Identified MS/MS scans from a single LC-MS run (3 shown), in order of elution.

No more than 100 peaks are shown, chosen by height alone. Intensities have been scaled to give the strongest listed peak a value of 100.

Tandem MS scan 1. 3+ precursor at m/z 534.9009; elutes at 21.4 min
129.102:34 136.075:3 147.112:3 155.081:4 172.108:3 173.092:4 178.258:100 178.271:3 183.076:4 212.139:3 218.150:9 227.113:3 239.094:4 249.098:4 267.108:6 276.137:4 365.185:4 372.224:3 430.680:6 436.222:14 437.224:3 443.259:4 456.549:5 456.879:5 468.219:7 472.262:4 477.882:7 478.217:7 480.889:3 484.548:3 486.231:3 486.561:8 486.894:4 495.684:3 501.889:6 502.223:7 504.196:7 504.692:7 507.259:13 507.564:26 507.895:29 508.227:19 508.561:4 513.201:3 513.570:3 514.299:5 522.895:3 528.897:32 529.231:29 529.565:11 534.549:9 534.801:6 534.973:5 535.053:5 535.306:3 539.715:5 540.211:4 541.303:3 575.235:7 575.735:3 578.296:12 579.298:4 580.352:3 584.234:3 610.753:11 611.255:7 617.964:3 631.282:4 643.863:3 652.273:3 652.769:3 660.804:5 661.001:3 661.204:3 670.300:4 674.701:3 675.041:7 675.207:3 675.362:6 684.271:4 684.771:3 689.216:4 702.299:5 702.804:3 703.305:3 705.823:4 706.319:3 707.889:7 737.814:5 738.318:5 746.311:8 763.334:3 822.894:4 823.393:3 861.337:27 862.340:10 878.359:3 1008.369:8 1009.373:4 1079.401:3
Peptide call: QAERYDDM(+15.99)ASAMKA
Estimated confidence: 0.98
Competing matches: none close
PTMs: oxidation on M8 | Intensity explained: 35% | Observed mass: 1601.681 Da | Order not fixed by the main ion series: E3-D6, S10-M12, K13-A14
Fragment ions:
218.15	y(2)
507.26	y(5)
578.30	y(6)
702.30	y(12)(2+)
737.81	y(13)(2+)
763.33	b(6)
878.36	b(7)
513.20	b(8)(2+)
670.30	y(12)-CH4SO(2+)
183.08	b(2)-NH3
468.22	b(4)-NH3
631.28	b(5)-NH3
746.31	b(6)-NH3
861.34	b(7)-NH3
430.68	b(7)-H2O(2+)
1008.37	b(8)-NH3
504.20	b(8)-H2O(2+)
504.69	b(8)-NH3(2+)
1079.40	b(9)-NH3
539.72	b(9)-H2O(2+)
684.27	b(12)-H2O(2+)
172.11	a(2)
513.57	precursor-CH4SO(3+)
528.90	precursor-H2O(3+)
136.08	imm Y
529.23	precursor-H2O(3+) 13C
529.57	precursor-H2O(3+) 13C2
579.30	y(6) 13C
684.77	b(12)-H2O(2+) 13C
702.80	y(12)(2+) 13C
703.31	y(12)(2+) 13C2
738.32	y(13)(2+) 13C
862.34	b(7)-NH3 13C
1009.37	b(8)-NH3 13C

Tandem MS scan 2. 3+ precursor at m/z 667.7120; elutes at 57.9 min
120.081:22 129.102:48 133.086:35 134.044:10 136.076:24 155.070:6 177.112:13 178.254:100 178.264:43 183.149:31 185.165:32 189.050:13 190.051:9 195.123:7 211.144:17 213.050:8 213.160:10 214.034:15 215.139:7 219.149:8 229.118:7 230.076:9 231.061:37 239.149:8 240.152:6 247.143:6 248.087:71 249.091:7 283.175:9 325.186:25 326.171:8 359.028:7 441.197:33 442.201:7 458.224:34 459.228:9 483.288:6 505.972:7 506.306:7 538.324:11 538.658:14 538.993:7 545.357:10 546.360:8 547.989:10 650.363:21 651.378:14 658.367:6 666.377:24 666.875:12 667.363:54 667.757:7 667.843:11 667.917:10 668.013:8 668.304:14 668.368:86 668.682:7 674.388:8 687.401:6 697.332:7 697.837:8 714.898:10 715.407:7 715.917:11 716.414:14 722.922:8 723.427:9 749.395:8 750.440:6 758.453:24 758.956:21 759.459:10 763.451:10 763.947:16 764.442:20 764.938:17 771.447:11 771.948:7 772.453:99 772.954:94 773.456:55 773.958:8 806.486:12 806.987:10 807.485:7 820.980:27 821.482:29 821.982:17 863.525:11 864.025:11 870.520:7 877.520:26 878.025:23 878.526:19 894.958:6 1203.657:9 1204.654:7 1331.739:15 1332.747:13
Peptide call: VIKNKTWKFVEGLPIND
Estimated confidence: 0.99
Competing matches: none close
PTMs: none | Intensity explained: 44% | Observed mass: 2000.114 Da | Order not fixed by the main ion series: V1-I2, K3-W7, K8-E11
Fragment ions:
134.04	y(1)
248.09	y(2)
458.22	y(4)
213.16	b(2)
870.52	b(7)
687.40	b(11)(2+)
715.92	b(12)(2+)
772.45	b(13)(2+)
820.98	b(14)(2+)
877.52	b(15)(2+)
230.08	y(2)-H2O
231.06	y(2)-NH3
441.20	y(4)-NH3
219.15	b(4)-H2O(2+)
763.45	b(13)-H2O(2+)
763.95	b(13)-NH3(2+)
185.17	a(2)
325.19	int PIN
120.08	imm F
249.09	y(2) 13C
442.20	y(4)-NH3 13C
459.23	y(4) 13C
716.41	b(12)(2+) 13C
764.44	b(13)-NH3(2+) 13C
764.94	b(13)-NH3(2+) 13C2
772.95	b(13)(2+) 13C
773.46	b(13)(2+) 13C2
773.96	b(13)(2+) 13C3
821.48	b(14)(2+) 13C
821.98	b(14)(2+) 13C2
878.03	b(15)(2+) 13C
878.53	b(15)(2+) 13C2

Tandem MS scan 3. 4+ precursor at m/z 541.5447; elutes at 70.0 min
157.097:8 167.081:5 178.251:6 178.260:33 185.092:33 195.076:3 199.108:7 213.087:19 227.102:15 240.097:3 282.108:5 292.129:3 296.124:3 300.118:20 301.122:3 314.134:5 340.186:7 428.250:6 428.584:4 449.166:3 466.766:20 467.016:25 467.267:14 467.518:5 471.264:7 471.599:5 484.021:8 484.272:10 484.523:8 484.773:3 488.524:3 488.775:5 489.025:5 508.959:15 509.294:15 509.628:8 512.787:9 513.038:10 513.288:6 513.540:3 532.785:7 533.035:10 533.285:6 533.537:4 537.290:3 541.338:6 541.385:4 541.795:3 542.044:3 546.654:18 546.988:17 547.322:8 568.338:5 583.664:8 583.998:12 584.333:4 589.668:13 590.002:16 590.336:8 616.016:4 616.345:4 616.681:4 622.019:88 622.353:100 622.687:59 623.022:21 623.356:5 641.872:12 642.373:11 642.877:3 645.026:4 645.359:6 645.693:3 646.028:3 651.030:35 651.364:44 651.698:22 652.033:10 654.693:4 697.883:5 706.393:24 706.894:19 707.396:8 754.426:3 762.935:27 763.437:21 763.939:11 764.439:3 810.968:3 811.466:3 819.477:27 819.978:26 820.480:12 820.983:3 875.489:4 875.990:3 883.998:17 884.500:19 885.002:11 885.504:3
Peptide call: DPSPELLEFTSARYIRLR
Estimated confidence: 0.99
Competing matches: none close
PTMs: none | Intensity explained: 84% | Observed mass: 2162.150 Da | Order not fixed by the main ion series: T10-R18
Fragment ions:
568.34	y(9)(2+)
641.87	y(10)(2+)
428.25	y(10)(3+)
706.39	y(11)(2+)
471.26	y(11)(3+)
762.94	y(12)(2+)
508.96	y(12)(3+)
819.48	y(13)(2+)
546.65	y(13)(3+)
884.00	y(14)(2+)
589.67	y(14)(3+)
622.02	y(15)(3+)
466.77	y(15)(4+)
651.03	y(16)(3+)
488.52	y(16)(4+)
512.79	y(17)(4+)
213.09	b(2)
300.12	b(3)
697.88	y(11)-NH3(2+)
754.43	y(12)-NH3(2+)
810.97	y(13)-NH3(2+)
875.49	y(14)-NH3(2+)
195.08	b(2)-H2O
282.11	b(3)-H2O
185.09	a(2)
537.29	precursor-NH3(4+)
199.11	int PE-CO
227.10	int PE
296.12	int SPE-H2O
314.13	int SPE
340.19	int PEL
301.12	b(3) 13C
428.58	y(10)(3+) 13C
467.02	y(15)(4+) 13C
467.27	y(15)(4+) 13C2
467.52	y(15)(4+) 13C3
471.60	y(11)(3+) 13C
488.78	y(16)(4+) 13C
489.03	y(16)(4+) 13C2
509.29	y(12)(3+) 13C
509.63	y(12)(3+) 13C2
513.04	y(17)(4+) 13C
513.29	y(17)(4+) 13C2
513.54	y(17)(4+) 13C3
546.99	y(13)(3+) 13C
547.32	y(13)(3+) 13C2
590.00	y(14)(3+) 13C
590.34	y(14)(3+) 13C2
622.35	y(15)(3+) 13C
622.69	y(15)(3+) 13C2
623.02	y(15)(3+) 13C3
642.37	y(10)(2+) 13C
642.88	y(10)(2+) 13C2
651.36	y(16)(3+) 13C
651.70	y(16)(3+) 13C2
652.03	y(16)(3+) 13C3
706.89	y(11)(2+) 13C
707.40	y(11)(2+) 13C2
763.44	y(12)(2+) 13C
763.94	y(12)(2+) 13C2
764.44	y(12)(2+) 13C3
811.47	y(13)-NH3(2+) 13C
819.98	y(13)(2+) 13C
820.48	y(13)(2+) 13C2
820.98	y(13)(2+) 13C3
875.99	y(14)-NH3(2+) 13C
884.50	y(14)(2+) 13C
885.00	y(14)(2+) 13C2
885.50	y(14)(2+) 13C3

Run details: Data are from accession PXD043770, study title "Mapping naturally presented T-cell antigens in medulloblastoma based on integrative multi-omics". Sample from Homo sapiens. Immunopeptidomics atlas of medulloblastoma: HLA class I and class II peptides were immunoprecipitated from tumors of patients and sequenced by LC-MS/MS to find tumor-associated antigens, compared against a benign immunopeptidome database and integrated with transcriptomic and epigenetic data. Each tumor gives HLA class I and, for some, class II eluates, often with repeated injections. Tissue lysed in CHAPS buffer; HLA-I (W6/32) and HLA-II (Tü39/L243) immunoaffinity purification, TFA elution, ultrafiltration; some ZipTip C18 desalted, others direct injection; label-free DDA on Orbitrap Fusion Lumos. Sample conditions: material: brain tumor tissue; clinical group: medulloblastoma; extract: HLA class II immunoprecipitation (Tü39 and L243). No enzymatic digestion preceded the measurement of these peptides. Instrument = Orbitrap Fusion Lumos; fragmentation = HCD.